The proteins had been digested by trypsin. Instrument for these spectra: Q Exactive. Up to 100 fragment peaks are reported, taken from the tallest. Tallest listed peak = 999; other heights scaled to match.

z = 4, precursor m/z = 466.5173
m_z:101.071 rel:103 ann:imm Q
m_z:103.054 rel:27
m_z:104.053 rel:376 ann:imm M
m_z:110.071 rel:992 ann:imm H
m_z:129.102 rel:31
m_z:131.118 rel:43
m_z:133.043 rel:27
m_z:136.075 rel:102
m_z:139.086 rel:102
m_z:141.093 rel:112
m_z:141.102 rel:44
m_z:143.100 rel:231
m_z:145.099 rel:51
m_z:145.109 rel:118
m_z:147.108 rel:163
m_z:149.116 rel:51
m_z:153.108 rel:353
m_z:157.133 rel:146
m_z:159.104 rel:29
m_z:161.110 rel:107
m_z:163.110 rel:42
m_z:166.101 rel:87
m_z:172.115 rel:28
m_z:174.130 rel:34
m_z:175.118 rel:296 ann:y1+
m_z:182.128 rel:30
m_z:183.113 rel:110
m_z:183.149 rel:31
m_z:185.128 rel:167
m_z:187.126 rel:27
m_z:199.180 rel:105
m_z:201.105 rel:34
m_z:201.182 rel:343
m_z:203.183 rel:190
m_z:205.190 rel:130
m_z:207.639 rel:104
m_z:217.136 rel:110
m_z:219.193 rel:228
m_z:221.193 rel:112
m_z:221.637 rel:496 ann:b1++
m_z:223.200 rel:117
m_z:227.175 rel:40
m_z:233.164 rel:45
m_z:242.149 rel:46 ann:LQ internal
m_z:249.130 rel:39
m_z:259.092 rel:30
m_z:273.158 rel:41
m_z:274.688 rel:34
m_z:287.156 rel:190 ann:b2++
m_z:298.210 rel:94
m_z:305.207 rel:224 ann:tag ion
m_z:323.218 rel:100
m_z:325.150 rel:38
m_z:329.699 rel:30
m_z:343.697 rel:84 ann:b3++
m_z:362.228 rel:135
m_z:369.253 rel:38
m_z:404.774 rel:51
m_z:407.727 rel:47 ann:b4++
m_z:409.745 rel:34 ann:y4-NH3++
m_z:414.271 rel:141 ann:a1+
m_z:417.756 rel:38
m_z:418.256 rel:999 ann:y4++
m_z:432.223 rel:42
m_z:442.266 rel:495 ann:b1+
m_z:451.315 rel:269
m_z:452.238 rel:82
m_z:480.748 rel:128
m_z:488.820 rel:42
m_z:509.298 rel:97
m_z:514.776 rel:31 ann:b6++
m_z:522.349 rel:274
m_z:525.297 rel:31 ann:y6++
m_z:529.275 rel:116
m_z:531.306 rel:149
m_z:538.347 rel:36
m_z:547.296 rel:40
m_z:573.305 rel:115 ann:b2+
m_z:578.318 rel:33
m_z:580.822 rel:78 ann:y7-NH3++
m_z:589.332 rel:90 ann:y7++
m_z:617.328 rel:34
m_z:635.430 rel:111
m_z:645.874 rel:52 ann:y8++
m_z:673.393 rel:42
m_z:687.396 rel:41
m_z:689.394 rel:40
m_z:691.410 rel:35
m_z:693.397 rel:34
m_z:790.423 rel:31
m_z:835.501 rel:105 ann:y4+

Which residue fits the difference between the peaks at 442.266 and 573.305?
A gap of 131.039 fits methionine (M), residue mass 131.040.

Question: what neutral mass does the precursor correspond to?
The calculation (m/z − 1.00728) × 4 returns 1862.040 Da.

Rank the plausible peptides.
[+304.2054]-HMLQVDPMK[+304.2054]R
Confidence: good, 95%

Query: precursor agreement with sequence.
Error in ppm: -4.2 (calculated m/z 466.5193).

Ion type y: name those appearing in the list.
y1, y4, y6, y7 and y8.

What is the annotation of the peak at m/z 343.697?
m/z 343.697 corresponds to b3++, i.e. the first 3 residues (HML), charge 2+.

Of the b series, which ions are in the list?
b1, b2, b3, b4 and b6.